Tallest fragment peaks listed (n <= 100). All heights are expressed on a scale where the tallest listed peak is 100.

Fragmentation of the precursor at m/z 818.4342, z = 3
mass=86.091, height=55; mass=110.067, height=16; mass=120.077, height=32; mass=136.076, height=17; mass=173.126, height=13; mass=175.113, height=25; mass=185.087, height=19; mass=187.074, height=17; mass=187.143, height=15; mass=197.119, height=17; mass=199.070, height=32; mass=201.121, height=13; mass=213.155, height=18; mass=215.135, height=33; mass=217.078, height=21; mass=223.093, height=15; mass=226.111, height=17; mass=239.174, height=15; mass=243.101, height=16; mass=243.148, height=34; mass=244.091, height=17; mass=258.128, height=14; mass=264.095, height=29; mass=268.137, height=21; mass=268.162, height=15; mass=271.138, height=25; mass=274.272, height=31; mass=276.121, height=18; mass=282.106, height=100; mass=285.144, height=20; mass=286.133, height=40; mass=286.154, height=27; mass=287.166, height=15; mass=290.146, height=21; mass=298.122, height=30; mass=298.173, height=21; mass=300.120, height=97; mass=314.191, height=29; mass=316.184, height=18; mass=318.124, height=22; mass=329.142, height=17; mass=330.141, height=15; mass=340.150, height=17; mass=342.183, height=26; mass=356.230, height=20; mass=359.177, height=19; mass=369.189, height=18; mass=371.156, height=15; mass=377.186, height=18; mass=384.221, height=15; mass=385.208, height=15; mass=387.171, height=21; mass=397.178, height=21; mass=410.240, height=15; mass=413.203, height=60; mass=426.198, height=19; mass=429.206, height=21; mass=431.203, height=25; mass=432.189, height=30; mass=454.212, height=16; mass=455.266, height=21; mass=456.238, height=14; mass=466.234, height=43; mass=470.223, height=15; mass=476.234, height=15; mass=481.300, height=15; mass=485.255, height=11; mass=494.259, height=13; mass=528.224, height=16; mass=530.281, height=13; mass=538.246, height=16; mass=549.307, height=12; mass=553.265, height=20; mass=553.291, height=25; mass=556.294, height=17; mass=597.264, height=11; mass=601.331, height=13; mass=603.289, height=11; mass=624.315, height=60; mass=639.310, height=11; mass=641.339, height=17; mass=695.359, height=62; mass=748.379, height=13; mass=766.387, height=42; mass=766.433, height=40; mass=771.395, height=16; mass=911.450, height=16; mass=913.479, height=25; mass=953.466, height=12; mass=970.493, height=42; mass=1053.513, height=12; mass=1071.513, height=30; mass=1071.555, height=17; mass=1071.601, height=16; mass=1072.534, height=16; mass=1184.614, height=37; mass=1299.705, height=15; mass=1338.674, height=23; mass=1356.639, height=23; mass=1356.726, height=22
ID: DTTLVALGGGVIGDLTGFAAASYQR (prob. 0.99)
Intensity explained: 36%
Cleavages seen: 13 of 24
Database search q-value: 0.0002
Source protein: 3-dehydroquinate synthase (aroB, A6TF13)
Species: Klebsiella pneumoniae
Neutral mass: 2452.281 Da
Order not shown by the fragments: D1-T2, A6-I12, G13-D14, G17-F18, Y23-R25
Fragment annotation: b3-H2O at 300.120, y6 at 695.359, y5 at 624.315, b4-H2O at 413.203, y3 at 466.234, y9 at 970.493, y7 at 766.387, y11 at 1184.614, imm. F at 120.077, b2-H2O at 199.070, y10 at 1071.513, y2-NH3 at 286.154, GGGV internal at 271.138, b4 at 431.203, y13 at 1356.639, b3 at 318.124, b2 at 217.078, y4-H2O++ at 268.137, TTL-H2O internal at 298.173, y4 at 553.265, TTL internal at 316.184, imm. Y at 136.076, VIGD internal at 385.208, b5 at 530.281, y7-H2O at 748.379, y9-NH3 at 953.466, y10-H2O at 1053.513

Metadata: Sample: Klebsiella pneumoniae. Sample conditions: extract: phosphopeptide enrichment. The digesting enzyme was trypsin. The mass spectrometer was TripleTOF 5600.